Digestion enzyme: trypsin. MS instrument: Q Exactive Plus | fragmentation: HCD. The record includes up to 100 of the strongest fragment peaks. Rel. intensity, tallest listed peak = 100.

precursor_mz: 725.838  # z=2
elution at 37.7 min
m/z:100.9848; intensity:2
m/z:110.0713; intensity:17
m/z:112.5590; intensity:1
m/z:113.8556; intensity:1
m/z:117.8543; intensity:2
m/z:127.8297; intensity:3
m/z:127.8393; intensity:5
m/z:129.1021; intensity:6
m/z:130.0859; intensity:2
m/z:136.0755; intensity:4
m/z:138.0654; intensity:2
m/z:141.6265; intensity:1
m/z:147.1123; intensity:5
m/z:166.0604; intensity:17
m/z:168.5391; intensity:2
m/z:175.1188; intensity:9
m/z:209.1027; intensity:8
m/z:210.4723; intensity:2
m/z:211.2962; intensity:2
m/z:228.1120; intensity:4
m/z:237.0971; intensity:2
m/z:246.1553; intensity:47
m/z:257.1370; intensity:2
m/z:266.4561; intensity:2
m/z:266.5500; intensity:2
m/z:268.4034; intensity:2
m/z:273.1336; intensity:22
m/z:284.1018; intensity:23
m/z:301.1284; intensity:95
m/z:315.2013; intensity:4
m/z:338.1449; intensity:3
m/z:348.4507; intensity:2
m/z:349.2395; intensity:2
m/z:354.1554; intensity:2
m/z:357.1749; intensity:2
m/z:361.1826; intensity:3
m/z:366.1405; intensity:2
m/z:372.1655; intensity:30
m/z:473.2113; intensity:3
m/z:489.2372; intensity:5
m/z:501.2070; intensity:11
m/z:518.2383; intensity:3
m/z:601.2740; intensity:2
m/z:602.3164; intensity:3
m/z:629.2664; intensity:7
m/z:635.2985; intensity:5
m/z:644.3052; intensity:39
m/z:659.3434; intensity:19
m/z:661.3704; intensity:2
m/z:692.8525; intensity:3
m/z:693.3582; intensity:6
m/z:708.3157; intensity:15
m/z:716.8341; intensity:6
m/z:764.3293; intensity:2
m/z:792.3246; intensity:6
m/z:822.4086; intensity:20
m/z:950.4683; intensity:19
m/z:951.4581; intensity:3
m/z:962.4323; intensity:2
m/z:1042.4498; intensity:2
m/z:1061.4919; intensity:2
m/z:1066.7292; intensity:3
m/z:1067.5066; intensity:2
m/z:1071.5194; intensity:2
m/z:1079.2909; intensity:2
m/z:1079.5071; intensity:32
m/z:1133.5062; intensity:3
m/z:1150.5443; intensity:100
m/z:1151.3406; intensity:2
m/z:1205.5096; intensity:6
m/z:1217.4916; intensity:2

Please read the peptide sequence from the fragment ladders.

In neutral form, the 2+ precursor at m/z 725.838 has a mass of 1449.661 Da.

y ions, from the C-terminus, starting at water plus a proton (19.018):
y1 175.1188: +156.1010 = R
y2 246.1553: +71.0365 = A
y3 361.1826: +115.0273 = D
y4 489.2372: +128.0546 = Q
y6 659.3434: +170.1062 = possibly A + V, or G + L/I (order not shown)
y7 822.4086: +163.0652 = Y
y8 950.4683: +128.0597 = Q
y9 1079.5071: +129.0388 = E
y10 1150.5443: +71.0372 = A
Going from the last y ion to the whole peptide (MH+): 300.12 = possibly H + Y, or N + W (order not shown)

From a start of one proton (1.007), the b ions read from the N-terminal end:
b2 301.1284: +300.1211 = possibly H + Y, or N + W (order not shown)
b3 372.1655: +71.0371 = A
b4 501.2070: +129.0415 = E
b5 629.2664: +128.0594 = Q
b6 792.3246: +163.0582 = Y
b8 962.4323: +170.1077 = possibly A + V, or G + L/I (order not shown)
b10 1205.5096: +243.0773 = possibly D + Q, or E + N (order not shown)
Delta mass, final b ion to full peptide (MH+ minus water): 227.15 = possibly A + R, or K + V (order not shown)

Partial sequence: (300.1211 Da)AEQY(170.1077 Da)QDAR.

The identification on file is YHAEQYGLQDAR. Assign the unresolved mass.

YH weighs 300.122, for the gap of 300.1211.
GL weighs 170.106, for the gap of 170.1077.
Calculated mass 1449.664 Da; observed 1449.661 Da.

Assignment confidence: almost certain
Matched peaks: 110.07: immonium H | 136.08: immonium Y | 175.12: y1 | 209.10: HA internal | 246.16: y2 | 273.13: a2 | 301.13: b2 | 338.14: HAE internal | 354.16: b3-H2O | 357.17: LQD internal | 361.18: y3 | 372.17: b3 | 473.21: b8-NH3++ | 489.24: y4 | 501.21: b4 | 601.27: a5 | 629.27: b5 | 635.30: y11-H2O++ | 644.31: y11++ | 659.34: y6 | 716.83: precursor-H2O++ | 764.33: a6 | 792.32: b6 | 822.41: y7 | 950.47: y8 | 962.43: b8 | 1061.49: y9-H2O | 1079.51: y9 | 1150.54: y10 | 1205.51: b10